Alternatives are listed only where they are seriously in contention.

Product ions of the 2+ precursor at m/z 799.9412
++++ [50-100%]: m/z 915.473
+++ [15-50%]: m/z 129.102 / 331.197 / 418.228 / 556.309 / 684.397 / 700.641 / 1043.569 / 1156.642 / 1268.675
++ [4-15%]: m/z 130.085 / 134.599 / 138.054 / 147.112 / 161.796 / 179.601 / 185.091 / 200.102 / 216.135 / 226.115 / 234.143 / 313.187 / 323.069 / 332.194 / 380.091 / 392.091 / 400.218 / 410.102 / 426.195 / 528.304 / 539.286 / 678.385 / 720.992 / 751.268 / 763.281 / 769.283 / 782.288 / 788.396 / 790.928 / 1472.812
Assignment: KDAQIKPGTEISPSK
Conf.: near certain, 99%
Monoisotopic mass: 1597.8675 Da
Precursor error: +0.2 ppm
Explained intensity: 73%
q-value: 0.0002
From protein: SCRIB (MEDL_5101, A0A8S3Q6B9)
Location: 1276-1290
Precursor neutral mass: 1597.868 Da
Order not shown by the fragments: K1-D2, A3-Q4, P7-I11
Fragment assignments: 147.112 -> y1 | 234.143 -> y2 | 331.197 -> y3 | 418.228 -> y4 | 915.473 -> y9 | 1043.569 -> y10 | 1156.642 -> y11 | 678.385 -> y13++ | 556.309 -> b5 | 684.397 -> b6 | 1268.675 -> b12 | 129.102 -> y1-H2O | 130.085 -> y1-NH3 | 313.187 -> y3-H2O | 400.218 -> y4-H2O | 226.115 -> b2-H2O | 426.195 -> b4-NH3 | 539.286 -> b5-NH3 | 216.135 -> a2 | 790.928 -> precursor-H2O++ | 185.091 -> SP internal | 200.102 -> AQ internal

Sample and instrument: organism=Mytilus edulis. Sample details: material: digestive gland mitochondria; extract: phosphoprotein enrichment; treatment: hypoxia-reoxygenation (10 min anoxia, 15 min reoxygenation). Digested with trypsin. The mass spectrometer was Q Exactive.